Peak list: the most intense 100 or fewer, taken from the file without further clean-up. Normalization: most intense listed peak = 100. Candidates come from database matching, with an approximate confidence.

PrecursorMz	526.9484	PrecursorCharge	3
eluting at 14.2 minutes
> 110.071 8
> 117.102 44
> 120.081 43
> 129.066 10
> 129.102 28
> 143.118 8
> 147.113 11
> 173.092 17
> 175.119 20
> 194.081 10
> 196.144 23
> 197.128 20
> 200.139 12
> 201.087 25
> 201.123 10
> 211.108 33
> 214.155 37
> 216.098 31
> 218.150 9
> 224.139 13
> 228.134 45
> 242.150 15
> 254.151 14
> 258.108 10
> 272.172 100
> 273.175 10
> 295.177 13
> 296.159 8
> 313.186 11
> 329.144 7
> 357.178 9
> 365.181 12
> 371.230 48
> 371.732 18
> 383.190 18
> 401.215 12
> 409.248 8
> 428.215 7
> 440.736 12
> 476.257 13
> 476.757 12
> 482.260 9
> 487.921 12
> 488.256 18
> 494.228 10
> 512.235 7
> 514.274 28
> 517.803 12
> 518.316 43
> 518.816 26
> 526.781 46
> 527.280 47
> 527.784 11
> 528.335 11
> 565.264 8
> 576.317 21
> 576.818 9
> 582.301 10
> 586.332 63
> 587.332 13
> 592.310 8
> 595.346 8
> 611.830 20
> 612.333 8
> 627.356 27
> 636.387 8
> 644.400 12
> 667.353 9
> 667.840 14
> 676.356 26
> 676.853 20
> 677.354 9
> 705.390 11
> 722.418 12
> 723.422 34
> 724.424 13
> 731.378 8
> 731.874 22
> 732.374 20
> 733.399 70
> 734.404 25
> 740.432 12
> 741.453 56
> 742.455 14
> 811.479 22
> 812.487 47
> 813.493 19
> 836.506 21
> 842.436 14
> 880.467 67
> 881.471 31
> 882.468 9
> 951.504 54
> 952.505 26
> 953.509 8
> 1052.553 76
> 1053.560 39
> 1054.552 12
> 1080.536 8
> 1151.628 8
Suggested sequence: VQEAVTAFFGKEPR, 99%
Calculated monoisotopic mass: 1577.8202 Da
Share of listed intensity explained: 50%
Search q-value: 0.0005
Observed mass: 1577.823 Da
Peak annotations:
175.119	y1
272.172	y2
401.215	y3
586.332	y5
733.399	y6
880.467	y7
440.736	y7++
951.504	y8
476.257	y8++
1052.553	y9
1151.628	y10
576.317	y10++
611.830	y11++
676.356	y12++
228.134	b2
357.178	b3
428.215	b4
667.353	y12-H2O++
667.840	y12-NH3++
731.378	y13-H2O++
731.874	y13-NH3++
211.108	b2-NH3
200.139	a2
173.092	internal-TA
201.087	internal-EA
201.123	internal-VT
258.108	internal-QE
329.144	internal-QEA
120.081	immonium F
273.175	y2 isotope
476.757	y8++ isotope
576.818	y10++ isotope
587.332	y5 isotope
612.333	y11++ isotope
676.853	y12++ isotope
677.354	y12++ 2nd isotope
732.374	y13-NH3++ isotope
734.404	y6 isotope
881.471	y7 isotope
882.468	y7 2nd isotope
952.505	y8 isotope
953.509	y8 2nd isotope
1053.560	y9 isotope

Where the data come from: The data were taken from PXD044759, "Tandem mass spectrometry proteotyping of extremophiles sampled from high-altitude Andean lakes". The enzyme used for digestion was trypsin. Acquisition instrument: Q Exactive HF.